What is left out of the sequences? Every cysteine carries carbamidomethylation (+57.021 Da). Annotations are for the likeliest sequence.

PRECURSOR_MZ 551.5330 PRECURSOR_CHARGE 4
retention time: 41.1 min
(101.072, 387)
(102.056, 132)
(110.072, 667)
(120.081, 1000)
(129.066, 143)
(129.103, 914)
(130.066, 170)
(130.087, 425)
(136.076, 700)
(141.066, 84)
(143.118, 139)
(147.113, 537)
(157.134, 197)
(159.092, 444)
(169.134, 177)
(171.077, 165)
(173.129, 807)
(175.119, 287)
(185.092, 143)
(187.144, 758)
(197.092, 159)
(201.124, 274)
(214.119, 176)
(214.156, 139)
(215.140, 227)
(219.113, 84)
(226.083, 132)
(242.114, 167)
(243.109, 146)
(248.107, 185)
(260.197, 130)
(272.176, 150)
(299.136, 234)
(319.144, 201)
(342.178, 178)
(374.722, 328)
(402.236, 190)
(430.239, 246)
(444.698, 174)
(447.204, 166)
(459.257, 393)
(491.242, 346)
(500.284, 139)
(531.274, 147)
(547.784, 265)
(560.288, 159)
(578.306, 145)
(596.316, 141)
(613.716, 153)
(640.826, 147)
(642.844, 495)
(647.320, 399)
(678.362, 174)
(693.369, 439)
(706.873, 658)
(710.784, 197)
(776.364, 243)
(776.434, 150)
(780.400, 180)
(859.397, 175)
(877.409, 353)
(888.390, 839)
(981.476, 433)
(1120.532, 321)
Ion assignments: 101.07: imm. Q, 110.07: imm. H, 129.10: b2 2+, 130.09: y1-NH3, 136.08: imm. Y, 147.11: y1, 159.09: imm. W, 201.12: y2-NH3, 242.11: internal-GPS, 299.14: internal-NSP, 402.24: y4, 447.20: internal-M(+15.99)WL, 459.26: y5, 491.24: y10 2+, 500.28: b4, 547.78: y11 2+, 578.31: y6-H2O, 596.32: y6, 640.83: y12 2+, 693.37: y7, 776.43: b6, 780.40: y8, 981.48: y10
Hits:
  KKQDLYM(+15.99)WLSNSPHGPSAK	99%
Molecular formula: C98H151N27O29S
Explained intensity: 41%
Order not fixed by the main ion series: Q3-D4, L5-Y6, S10-N11, P16-A18

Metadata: The sample derives from Homo sapiens. The sample: strain: HEK293; material: cells; fraction: 08. Enzyme used for proteolysis: trypsin. The method of fragmentation was HCD.